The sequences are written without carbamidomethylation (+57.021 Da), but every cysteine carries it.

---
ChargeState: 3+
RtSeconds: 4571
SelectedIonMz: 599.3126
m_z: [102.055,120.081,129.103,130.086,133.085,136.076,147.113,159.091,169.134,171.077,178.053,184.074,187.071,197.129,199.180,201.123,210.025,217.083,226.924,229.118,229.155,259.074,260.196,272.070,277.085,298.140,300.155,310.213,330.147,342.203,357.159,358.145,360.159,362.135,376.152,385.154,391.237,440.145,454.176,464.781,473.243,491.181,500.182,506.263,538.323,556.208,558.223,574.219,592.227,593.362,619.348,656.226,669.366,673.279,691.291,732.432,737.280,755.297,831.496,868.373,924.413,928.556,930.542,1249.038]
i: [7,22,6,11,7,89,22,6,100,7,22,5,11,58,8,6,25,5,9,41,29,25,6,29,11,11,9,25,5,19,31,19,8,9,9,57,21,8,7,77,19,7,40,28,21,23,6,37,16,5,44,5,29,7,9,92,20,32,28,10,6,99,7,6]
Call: EM[Oxidation]VDTYLPVILDMIK, 99%
Modifications: oxidation on M2; Formula: C81H134N16O25S2; Share of listed intensity explained: 71%; Protein match: Prosaposin (PSAP, A0ABI7YHN0); Protein's organism: Felis catus; Measured neutral mass: 1794.916 Da
Ion assignments:
m/z 147.113: y1
m/z 260.196: y2
m/z 391.237: y3
m/z 506.263: y4
m/z 619.348: y5
m/z 732.432: y6
m/z 831.496: y7
m/z 928.556: y8
m/z 464.781: y8^2+
m/z 277.085: b2
m/z 376.152: b3
m/z 491.181: b4
m/z 592.227: b5
m/z 755.297: b6
m/z 868.373: b7
m/z 129.103: y1-18
m/z 130.086: y1-17
m/z 259.074: b2-18
m/z 358.145: b3-18
m/z 574.219: b5-18
m/z 691.291: b6-64
m/z 737.280: b6-18
m/z 102.055: a1
m/z 169.134: int(PV-28)
m/z 197.129: int(PV)
m/z 201.123: int(LD-28)
m/z 217.083: int(DT)
m/z 229.118: int(LD)
m/z 310.213: int(LPV)
m/z 342.203: int(ILD)
m/z 360.159: int(LDM)
m/z 473.243: int(ILDM)
m/z 538.323: int(PVILD)
m/z 669.366: int(PVILDM)
m/z 136.076: imm Y

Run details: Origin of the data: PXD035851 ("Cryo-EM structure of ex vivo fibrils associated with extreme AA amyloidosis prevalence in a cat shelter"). Sample species: Felis catus. AA amyloid fibrils were extracted post-mortem from the kidney of a domestic short hair cat that died of renal failure in a shelter with high AA amyloidosis prevalence. The fibril extract was analysed by cryo-EM for structure and by LC-MS/MS to identify the fibril protein (serum amyloid A). There is a single proteomics run and no comparison groups. Peptides were generated by digestion with trypsin. Which instrument and fragmentation? Q Exactive and HCD.